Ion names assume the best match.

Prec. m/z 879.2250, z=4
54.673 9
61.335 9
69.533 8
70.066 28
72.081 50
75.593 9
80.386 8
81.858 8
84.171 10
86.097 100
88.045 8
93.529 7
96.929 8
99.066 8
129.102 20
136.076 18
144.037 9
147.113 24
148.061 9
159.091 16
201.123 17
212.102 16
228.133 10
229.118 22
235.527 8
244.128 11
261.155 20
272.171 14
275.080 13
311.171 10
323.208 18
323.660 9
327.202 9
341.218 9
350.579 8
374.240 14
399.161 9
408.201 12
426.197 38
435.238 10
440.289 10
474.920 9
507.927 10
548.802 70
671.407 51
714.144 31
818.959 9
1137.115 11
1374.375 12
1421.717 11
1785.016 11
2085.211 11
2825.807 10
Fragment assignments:
m/z 70.066: imm P
m/z 72.081: imm V
m/z 86.097: imm L/I
m/z 129.102: y1-H2O
m/z 136.076: imm Y
m/z 147.113: y1
m/z 159.091: imm W
m/z 201.123: a2
m/z 212.102: internal NP
m/z 228.133: internal IN
m/z 229.118: b2
m/z 244.128: y2-NH3
m/z 261.155: y2
m/z 311.171: internal PNV
m/z 323.208: internal PPK
m/z 327.202: y6-H2O++
m/z 341.218: internal ILN
m/z 374.240: y3
m/z 426.197: internal PNVD
m/z 548.802: y10++
m/z 671.407: y6
Matches:
1) LDWDKINPPKPEQVRPYEVLPNVDPSILNK (60%)

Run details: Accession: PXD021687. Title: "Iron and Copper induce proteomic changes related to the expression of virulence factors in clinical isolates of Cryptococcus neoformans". Material from Cryptococcus neoformans VNI was analysed. Recorded for this sample: strain: clinical isolate 2807 (VNI); material: cytoplasmic protein extract of yeast cells; medium: minimal medium. Proteins were subjected to digestion with trypsin. MS used: Q Exactive HF.